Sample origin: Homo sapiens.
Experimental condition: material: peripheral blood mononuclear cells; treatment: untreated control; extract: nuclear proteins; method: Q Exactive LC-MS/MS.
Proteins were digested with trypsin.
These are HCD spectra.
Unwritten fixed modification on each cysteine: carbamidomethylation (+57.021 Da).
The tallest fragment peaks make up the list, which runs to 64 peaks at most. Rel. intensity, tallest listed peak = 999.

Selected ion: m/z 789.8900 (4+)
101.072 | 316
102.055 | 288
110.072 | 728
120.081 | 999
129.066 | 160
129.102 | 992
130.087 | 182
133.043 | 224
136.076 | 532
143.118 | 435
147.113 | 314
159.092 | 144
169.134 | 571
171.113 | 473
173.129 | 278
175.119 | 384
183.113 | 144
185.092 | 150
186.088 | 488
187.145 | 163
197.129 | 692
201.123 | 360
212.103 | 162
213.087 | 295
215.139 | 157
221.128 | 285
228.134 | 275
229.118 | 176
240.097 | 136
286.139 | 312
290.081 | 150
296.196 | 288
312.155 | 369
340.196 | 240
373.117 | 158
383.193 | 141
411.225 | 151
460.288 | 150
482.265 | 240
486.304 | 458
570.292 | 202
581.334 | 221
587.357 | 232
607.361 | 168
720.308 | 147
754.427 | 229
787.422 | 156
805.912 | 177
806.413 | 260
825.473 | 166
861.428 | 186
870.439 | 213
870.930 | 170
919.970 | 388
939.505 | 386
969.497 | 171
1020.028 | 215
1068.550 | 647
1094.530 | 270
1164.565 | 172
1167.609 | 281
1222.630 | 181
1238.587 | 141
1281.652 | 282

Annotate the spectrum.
{"102.055": "Imm-E", "120.081": "Imm-F", "129.102": "y1-H2O", "130.087": "y1-NH3", "133.043": "Imm-C(cam)", "143.118": "a2", "147.113": "y1", "171.113": "b2", "286.139": "b3", "296.196": "internal-PVV", "312.155": "internal-DPV", "340.196": "internal-PNK", "383.193": "b4", "411.225": "internal-DPVV", "482.265": "b5", "486.304": "y4", "581.334": "b6", "587.357": "y5", "787.422": "y7", "805.912": "y14++", "806.413": "y14++ M+1", "861.428": "y15-H2O++", "870.439": "y15++", "919.970": "y16++", "969.497": "y17++", "1020.028": "y18++", "1094.530": "y9", "1164.565": "y20++", "1222.630": "y10"}

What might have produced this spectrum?
VADPVVTFCETVVETSSLKCFAETPNKK
Conf.: 90%

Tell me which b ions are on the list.
b2, b3, b4, b5 and b6.